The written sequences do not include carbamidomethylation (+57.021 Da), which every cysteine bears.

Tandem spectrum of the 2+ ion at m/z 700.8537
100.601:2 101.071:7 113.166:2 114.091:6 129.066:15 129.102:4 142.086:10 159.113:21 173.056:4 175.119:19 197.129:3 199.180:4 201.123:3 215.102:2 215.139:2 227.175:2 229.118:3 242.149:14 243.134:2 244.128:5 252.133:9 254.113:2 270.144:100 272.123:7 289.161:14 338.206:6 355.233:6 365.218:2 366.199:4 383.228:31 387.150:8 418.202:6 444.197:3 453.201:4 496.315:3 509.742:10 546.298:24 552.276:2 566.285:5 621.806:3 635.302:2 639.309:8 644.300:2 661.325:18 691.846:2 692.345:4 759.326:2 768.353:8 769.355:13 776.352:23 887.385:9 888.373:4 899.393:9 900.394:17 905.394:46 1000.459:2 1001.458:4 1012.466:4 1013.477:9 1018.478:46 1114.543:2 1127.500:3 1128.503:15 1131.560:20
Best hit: [Formyl]-LQLLEDDKENR - 85%
Monoisotopic mass: 1399.6943 Da
Precursor mass error: -1.1 ppm
Intensity explained: 73%
Protein: Poly [ADP-ribose] polymerase 1 (PARP1, P09874)
Location: 572-582
Organism: Homo sapiens
Stretches of unproven order: none
Peak assignments: 101.071 (imm. Q); 114.091 (a1); 142.086 (b1); 175.119 (y1); 199.180 (int(LL-CO)); 215.139 (int(LE-CO)); 227.175 (int(LL)); 242.149 (a2); 243.134 (int(LE)); 244.128 (int(DK)); 252.133 (b2-H2O); 270.144 (b2); 289.161 (y2); 355.233 (a3); 365.218 (b3-H2O); 366.199 (b3-NH3); 383.228 (b3); 418.202 (y3); 444.197 (y7-H2O++); 453.201 (y7++); 496.315 (b4); 509.742 (y8++); 546.298 (y4); 566.285 (y9++); 621.806 (y10-NH3++); 644.300 (y5-NH3); 661.325 (y5); 691.846 (prec-H2O++); 692.345 (prec-NH3++); 759.326 (y6-NH3); 776.352 (y6); 887.385 (y7-H2O); 888.373 (y7-NH3); 905.394 (y7); 1000.459 (y8-H2O); 1001.458 (y8-NH3); 1018.478 (y8); 1114.543 (y9-NH3); 1131.560 (y9)

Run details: Origin (species): Homo sapiens. Sample details: strain: VCaP; material: prostate cancer cell line. Digestion enzyme: trypsin. MS2 spectra: HCD, acquired on Q Exactive Plus.